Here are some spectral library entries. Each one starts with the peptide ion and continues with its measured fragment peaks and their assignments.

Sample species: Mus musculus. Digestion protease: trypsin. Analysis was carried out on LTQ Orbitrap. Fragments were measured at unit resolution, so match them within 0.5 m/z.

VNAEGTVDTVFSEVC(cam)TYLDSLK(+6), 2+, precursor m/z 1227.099
468.40 58
554.28 37 b6-H2O
581.24 104 y5
635.64 39
636.34 66
654.17 78 b7-NH3
682.39 42
737.13 65
744.40 54 y6
751.51 40
786.35 37 b8
812.40 38
828.51 45
829.65 45
845.18 176 y7
846.34 40 y7 iso1
854.36 34
869.34 51 b9-H2O
896.56 41
927.28 49
933.32 40
944.26 96
950.43 81
951.38 122
968.34 170 b10-H2O
969.36 145
986.21 182 b10
987.37 64
988.49 46
989.49 46
1002.21 39
1004.18 59
1005.51 327 y8
1006.50 94 y8 iso1
1026.80 40
1076.19 42
1097.42 48
1098.49 97
1104.49 255 y9
1105.45 70
1111.68 100 y20-H2O²⁺
1112.69 34
1115.31 200 b11-H2O
1116.49 104
1117.46 35
1120.53 57 y20²⁺
1133.30 136 b11
1134.33 70 b11 iso1
1142.06 39
1167.09 37
1172.73 157
1183.66 177
1184.66 186
1189.56 53
1195.54 43
1202.43 67 b12-H2O
1205.62 35
1208.48 98
1209.45 594
1210.59 103
1264.43 117
1265.46 48
1283.65 39
1297.35 49
1302.41 61
1303.75 37
1313.37 35
1320.62 630 y11
1321.58 156 y11 iso1
1331.67 63
1332.50 62
1349.65 77 b13
1430.66 79 b14-H2O
1431.62 50
1448.39 88 b14
1449.63 106 y12-H2O
1465.63 44
1467.58 999 y12
1468.75 283 y12 iso1
1508.78 339
1509.86 216
1510.60 45
1566.77 174 y13
1567.94 58 y13 iso1
1590.85 46
1607.74 58
1608.64 63 b15
1623.73 46
1667.66 222 y14
1668.80 42 y14 iso1
1709.52 34 b16
1764.88 49
1782.77 303 y15
1783.82 135 y15 iso1
1855.86 43
1881.76 129 y16
1967.98 50
1982.84 44 y17
1985.75 35 b18
1986.68 38 b18 iso1
Match probability: 99%